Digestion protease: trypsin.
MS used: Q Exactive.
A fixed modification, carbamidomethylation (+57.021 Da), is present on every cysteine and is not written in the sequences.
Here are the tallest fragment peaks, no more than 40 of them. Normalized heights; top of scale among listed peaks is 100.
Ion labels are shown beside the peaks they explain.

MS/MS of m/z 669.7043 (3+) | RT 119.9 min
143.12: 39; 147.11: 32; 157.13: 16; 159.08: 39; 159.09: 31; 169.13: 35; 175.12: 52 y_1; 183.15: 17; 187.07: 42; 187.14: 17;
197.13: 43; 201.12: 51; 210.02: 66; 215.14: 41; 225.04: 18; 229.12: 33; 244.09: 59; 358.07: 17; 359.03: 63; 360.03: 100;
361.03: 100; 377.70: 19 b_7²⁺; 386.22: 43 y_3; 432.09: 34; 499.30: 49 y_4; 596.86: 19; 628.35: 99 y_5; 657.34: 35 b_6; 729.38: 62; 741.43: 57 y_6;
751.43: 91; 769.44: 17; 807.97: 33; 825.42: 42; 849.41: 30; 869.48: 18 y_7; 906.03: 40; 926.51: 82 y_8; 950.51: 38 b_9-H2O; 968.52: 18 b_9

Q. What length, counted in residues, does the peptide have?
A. 18 residues.

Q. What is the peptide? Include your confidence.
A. TAHLFSPITLGQLELPNR (confidence 0.99)

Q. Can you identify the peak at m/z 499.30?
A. The peak at m/z 499.30 belongs to y_4, i.e. the last 4 residues (LPNR), charge 1+.

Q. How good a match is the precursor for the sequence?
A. Against the calculated m/z of 669.7056, the error is -1.9 ppm.

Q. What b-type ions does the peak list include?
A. b6, b7 and b9.

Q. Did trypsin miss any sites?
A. No missed cleavages.